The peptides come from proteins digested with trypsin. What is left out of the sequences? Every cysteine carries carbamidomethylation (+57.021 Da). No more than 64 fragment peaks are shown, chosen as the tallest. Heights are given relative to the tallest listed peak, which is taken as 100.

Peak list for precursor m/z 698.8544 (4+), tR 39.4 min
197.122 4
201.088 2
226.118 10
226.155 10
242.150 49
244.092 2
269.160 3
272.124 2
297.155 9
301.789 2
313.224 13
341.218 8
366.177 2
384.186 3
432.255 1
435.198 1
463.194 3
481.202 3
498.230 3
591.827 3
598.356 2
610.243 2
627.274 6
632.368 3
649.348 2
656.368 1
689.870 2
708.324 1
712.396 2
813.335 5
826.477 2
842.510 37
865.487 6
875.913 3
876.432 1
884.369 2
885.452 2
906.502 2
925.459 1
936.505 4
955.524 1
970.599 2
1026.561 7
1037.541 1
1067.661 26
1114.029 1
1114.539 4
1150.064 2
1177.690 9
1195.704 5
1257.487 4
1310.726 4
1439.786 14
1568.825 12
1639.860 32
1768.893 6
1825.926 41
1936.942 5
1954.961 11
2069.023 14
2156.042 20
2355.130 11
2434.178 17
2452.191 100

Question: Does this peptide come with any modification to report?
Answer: None.

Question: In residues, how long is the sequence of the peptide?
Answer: A total of 27 residues.

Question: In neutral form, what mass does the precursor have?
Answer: 2791.388 Da. Working: subtract the proton mass 1.00728 from the m/z, then multiply by 4.

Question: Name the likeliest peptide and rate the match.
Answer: AGLVPGAASNEGEAEEDQPKPLSLKER (confidence 0.99)

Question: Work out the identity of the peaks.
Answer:
mz,ion
201.088,EA internal
226.118,QP internal
226.155,PK internal
242.150,b3
244.092,NE internal
297.155,PGAA internal
313.224,a4
341.218,b4
384.186,PGAAS internal
432.255,y3
498.230,PGAASN internal
598.356,y10++
632.368,y5
842.510,y7
876.432,y15-NH3++
970.599,y8
1067.661,y9
1114.029,y20++
1177.690,y10-H2O
1195.704,y10
1310.726,y11
1439.786,y12
1568.825,y13
1639.860,y14
1768.893,y15
1825.926,y16
1936.942,y17-H2O
1954.961,y17
2069.023,y18
2156.042,y19
2355.130,y22
2434.178,y23-H2O
2452.191,y23

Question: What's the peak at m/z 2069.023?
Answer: m/z 2069.023 is due to y18, that is, the last 18 residues (NEGEAEEDQPKPLSLKER), charge 1+.